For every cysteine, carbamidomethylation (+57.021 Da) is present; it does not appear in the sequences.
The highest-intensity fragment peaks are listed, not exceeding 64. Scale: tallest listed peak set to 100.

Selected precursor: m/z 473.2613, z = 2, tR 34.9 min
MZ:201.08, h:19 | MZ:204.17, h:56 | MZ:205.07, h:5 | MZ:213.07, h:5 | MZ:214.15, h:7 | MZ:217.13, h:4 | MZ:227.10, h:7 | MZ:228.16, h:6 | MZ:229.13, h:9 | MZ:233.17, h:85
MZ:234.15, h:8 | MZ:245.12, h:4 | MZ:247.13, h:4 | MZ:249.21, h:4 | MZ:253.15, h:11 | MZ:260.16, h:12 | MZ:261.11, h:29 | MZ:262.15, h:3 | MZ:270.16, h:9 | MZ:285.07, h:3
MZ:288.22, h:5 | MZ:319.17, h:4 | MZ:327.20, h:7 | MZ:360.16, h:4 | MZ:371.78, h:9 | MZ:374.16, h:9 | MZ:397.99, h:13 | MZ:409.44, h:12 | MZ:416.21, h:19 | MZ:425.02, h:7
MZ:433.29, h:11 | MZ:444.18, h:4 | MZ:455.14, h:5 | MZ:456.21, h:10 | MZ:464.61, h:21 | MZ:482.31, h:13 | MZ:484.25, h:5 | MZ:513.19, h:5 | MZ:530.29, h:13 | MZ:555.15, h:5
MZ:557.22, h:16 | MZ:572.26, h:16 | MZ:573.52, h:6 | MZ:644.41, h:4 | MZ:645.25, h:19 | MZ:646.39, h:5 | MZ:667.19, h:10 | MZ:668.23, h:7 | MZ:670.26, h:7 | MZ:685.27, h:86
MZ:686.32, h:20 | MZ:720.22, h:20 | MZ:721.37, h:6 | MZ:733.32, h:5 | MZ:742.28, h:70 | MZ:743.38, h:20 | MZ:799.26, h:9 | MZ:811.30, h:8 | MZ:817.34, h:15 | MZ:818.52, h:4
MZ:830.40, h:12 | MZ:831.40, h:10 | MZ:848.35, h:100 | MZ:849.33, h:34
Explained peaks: 204.17: y(2); 233.17: a(2); 261.11: b(2); 319.17: y(3); 371.78: b(6)++; 374.16: b(3); 416.21: y(4); 513.19: b(4)-NH3; 530.29: b(4); 572.26: y(5); 685.27: y(6); 686.32: y(6) 13C; 742.28: b(6); 743.38: b(6) 13C; 799.26: b(7); 830.40: y(7)-H2O; 848.35: y(7); 849.33: y(7) 13C
Interpretation: PYLRPDGK 0.99
Modifications: none; Formula: C43H68N12O12; Calculated monoisotopic mass: 944.5080 Da; Share of listed intensity explained: 61%; Taxon: Bacillus subtilis; Precursor neutral mass: 944.508 Da; Cleavage: one end was not made by the enzyme; Residues whose order the peaks leave open: none

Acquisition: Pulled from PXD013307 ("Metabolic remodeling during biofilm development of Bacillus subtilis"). The origin of the sample is Bacillus subtilis subsp. subtilis NCIB 3610 = ATCC 6051 = DSM 10. Experimental condition: strain: NCIB 3610; material: pellicle biofilm cells; time: 32 h. Digest: trypsin. Acquired with HCD fragmentation. Expect fragment mass errors of up to 0.5 m/z.